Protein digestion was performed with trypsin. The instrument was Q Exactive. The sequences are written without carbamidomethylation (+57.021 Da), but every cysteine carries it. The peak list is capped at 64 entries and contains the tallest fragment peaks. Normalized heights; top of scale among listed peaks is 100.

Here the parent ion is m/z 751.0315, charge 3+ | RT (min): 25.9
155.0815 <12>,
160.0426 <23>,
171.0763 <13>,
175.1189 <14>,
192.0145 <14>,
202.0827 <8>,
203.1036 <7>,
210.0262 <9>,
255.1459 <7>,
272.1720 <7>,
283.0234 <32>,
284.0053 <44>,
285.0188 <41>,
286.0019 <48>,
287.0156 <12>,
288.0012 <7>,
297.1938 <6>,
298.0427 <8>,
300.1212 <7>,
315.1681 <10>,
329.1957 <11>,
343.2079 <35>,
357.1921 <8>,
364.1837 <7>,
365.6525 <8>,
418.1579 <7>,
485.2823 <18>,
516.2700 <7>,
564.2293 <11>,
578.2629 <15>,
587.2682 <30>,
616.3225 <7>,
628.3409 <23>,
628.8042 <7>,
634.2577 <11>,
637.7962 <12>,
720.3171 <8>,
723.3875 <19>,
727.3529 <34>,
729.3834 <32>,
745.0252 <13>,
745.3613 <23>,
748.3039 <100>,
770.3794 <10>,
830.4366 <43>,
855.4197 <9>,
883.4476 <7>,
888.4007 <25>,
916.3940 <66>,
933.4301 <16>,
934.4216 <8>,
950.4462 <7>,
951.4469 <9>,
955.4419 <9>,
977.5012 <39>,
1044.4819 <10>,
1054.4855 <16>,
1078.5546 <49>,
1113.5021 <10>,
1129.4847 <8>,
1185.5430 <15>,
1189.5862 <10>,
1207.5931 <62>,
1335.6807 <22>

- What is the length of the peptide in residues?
  21 residues in total.

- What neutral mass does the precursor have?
  That works out to 2250.073 Da: (m/z − 1.00728) × 3.

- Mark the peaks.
  175.1189 = y1; 202.0827 = internal SN; 203.1036 = internal TT; 255.1459 = y2-NH3; 272.1720 = y2; 297.1938 = internal PAK; 343.2079 = y3; 365.6525 = b7-H2O++; 578.2629 = b11-H2O++; 587.2682 = b11++; 628.3409 = y6; 634.2577 = b6; 637.7962 = b12++; 729.3834 = y7; 745.0252 = precursor-H2O+++; 745.3613 = precursor-NH3+++; 748.3039 = b7; 830.4366 = y8; 888.4007 = a9; 916.3940 = b9; 977.5012 = y9; 1044.4819 = b10; 1078.5546 = y10; 1189.5862 = y11-H2O; 1207.5931 = y11; 1335.6807 = y12

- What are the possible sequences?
  * RGDMSSNPAKETFTTGLDAPR: very high

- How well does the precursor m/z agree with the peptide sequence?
  The computed m/z is 751.0306; the error is therefore +1.2 ppm.